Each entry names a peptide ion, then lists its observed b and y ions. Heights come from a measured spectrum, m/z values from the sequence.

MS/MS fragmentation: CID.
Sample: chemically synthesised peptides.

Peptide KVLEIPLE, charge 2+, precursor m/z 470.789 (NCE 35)
148.060 10 y1
228.171 2 b2
261.145 5 y2
340.721 8 b6^2
341.255 8 b3
358.197 100 y3
397.263 4 b7^2
583.381 95 b5
600.324 4 y5
680.434 5 b6
713.408 8 y6
793.518 37 b7

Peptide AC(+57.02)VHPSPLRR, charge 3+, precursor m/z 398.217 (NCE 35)
175.119 4 y1
232.075 19 b2
271.182 3 y4^2
314.698 2 y5^2
331.143 5 b3
363.224 77 y6^2
375.174 15 b7^2
431.716 40 b8^2
468.202 15 b4
481.288 100 y8^2
509.766 6 b9^2
541.357 2 y4
561.303 10 y9^2
628.389 1 y5
725.442 2 y6

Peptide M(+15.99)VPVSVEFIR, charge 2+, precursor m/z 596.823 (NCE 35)
247.111 18 b2
435.271 1 y3
443.232 2 b4
473.771 29 y8^2
530.264 1 b5
564.314 8 y4
629.333 1 b6
663.382 2 y5
750.414 7 y6
849.483 1 y7
946.536 100 y8
1018.528 2 b9
1045.604 1 y9

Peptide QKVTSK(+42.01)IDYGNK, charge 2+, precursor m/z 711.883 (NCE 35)
257.161 2 b2
261.156 1 y2
318.177 8 y3
355.179 2 y6^2
356.229 10 b3
440.232 5 y7^2
457.277 2 b4
481.241 84 y4
534.272 2 y9^2
553.298 2 b9^2
583.806 3 y10^2
596.267 22 y5
638.830 36 b11^2
647.854 100 y11^2
827.499 5 b7
879.457 13 y7
942.525 36 b8
966.489 18 y8
1067.537 39 y9
1105.589 5 b9
1162.610 2 b10
1166.605 43 y10
1276.653 5 b11
1294.700 20 y11

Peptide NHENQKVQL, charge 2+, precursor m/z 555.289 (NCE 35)
252.109 50 b2
260.160 28 y2
359.229 12 y3
381.152 25 b3
425.712 19 b7^2
487.324 12 y4
489.741 100 b8^2
495.195 16 b4
498.267 75 y8^2
615.382 9 y5
623.253 25 b5
729.425 34 y6
751.348 38 b6
850.417 38 b7
858.468 66 y7

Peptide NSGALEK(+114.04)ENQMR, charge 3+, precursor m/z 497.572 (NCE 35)
175.119 6 y1
202.082 13 b2
259.104 5 b3
274.634 3 y4^2
306.159 10 y2
330.141 8 b4
339.155 3 y5^2
407.706 3 b7^2
434.218 11 y3
443.225 6 b5
460.224 29 y6^2
472.228 14 b8^2
524.746 20 y7^2
529.249 3 b9^2
548.261 18 y4
572.267 6 b6
581.288 33 y8^2
593.278 4 b10^2
616.806 34 y9^2
645.317 100 y10^2
658.799 5 b11^2
677.304 10 y5
688.833 29 y11^2
919.441 1 y6

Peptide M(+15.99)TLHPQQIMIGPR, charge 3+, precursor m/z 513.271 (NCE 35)
249.090 100 b2
250.120 7 b4^2
272.172 7 y2
287.163 7 y5^2
329.193 67 y3
362.174 13 b3
426.705 87 b7^2
442.277 93 y4
483.247 93 b8^2
499.233 47 b4
520.289 40 y9^2
548.768 67 b9^2
573.318 100 y5
588.819 13 y10^2
596.286 13 b5
605.310 33 b10^2
633.820 20 b11^2
645.361 47 y11^2
686.402 40 y6
695.885 33 y12^2
814.460 7 y7
852.403 20 b7
965.487 7 b8

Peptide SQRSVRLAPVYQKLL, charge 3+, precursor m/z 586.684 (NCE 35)
187.144 1 y3^2
245.186 17 y2
357.704 3 b6^2
372.199 2 b3
373.281 3 y3
382.239 1 y6^2
414.246 2 b7^2
430.766 10 y7^2
449.764 5 b8^2
459.231 5 b4
466.284 2 y8^2
498.291 6 b9^2
522.826 11 y9^2
547.825 19 b10^2
558.299 11 b5
600.877 2 y10^2
629.357 81 b11^2
650.411 3 y11^2
664.403 3 y5
693.386 78 b12^2
693.927 68 y12^2
714.401 3 b6
757.434 100 b13^2
763.471 3 y6
771.978 6 y13^2
813.976 7 b14^2
827.485 1 b7
860.524 1 y7
931.561 2 y8

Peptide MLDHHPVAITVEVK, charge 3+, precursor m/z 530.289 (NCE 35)
245.132 5 b2
246.181 22 y2
317.642 3 b5^2
344.716 1 y6^2
360.159 4 b3
366.168 3 b6^2
375.224 2 y3
415.703 26 b7^2
429.768 2 y8^2
451.221 16 b8^2
474.292 4 y4
478.295 32 y9^2
497.218 2 b4
507.763 14 b9^2
546.824 6 y10^2
558.287 9 b10^2
575.340 15 y5
607.821 6 b11^2
615.354 16 y11^2
634.277 32 b5
672.342 100 b12^2
688.424 14 y6
721.877 6 b13^2
729.409 33 y13^2
731.329 2 b6
759.461 47 y7
830.398 3 b7
858.529 3 y8
901.435 4 b8
955.582 15 y9
1014.519 5 b9
1092.641 3 y10